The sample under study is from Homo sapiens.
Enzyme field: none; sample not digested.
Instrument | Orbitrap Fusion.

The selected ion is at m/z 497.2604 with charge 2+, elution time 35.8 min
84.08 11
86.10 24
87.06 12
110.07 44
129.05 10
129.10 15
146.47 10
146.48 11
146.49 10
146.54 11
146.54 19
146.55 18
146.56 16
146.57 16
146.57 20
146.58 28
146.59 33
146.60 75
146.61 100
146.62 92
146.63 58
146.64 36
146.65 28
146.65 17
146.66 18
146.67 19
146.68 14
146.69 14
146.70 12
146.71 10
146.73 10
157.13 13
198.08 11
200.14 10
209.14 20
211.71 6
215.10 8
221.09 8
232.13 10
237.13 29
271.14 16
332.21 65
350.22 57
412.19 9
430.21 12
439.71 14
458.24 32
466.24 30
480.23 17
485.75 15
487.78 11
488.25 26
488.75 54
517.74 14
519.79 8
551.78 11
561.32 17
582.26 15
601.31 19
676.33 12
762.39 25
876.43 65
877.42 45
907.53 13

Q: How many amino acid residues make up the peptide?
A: Length: 9 residues.

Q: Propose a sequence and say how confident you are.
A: HVLPNSNNV (strong)

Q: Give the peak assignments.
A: 876.43 b8; 332.21 b3-H2O; 350.22 b3; 488.75 precursor-NH3^2; 110.07 immonium H; 237.13 b2; 488.25 precursor-H2O^2; 762.39 b7; 86.10 immonium L/I; 209.14 a2; 561.32 b5; 87.06 immonium N; 430.21 b8-NH3^2; 232.13 y2; 215.10 y2-NH3

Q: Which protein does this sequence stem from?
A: G2/M phase-specific E3 ubiquitin-protein ligase (G2E3, Q7L622), residues 301 to 309.

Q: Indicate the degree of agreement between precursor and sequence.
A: Calculated m/z 497.2592 implies an error of +2.3 ppm.

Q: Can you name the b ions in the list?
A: b2, b3, b5, b7 and b8.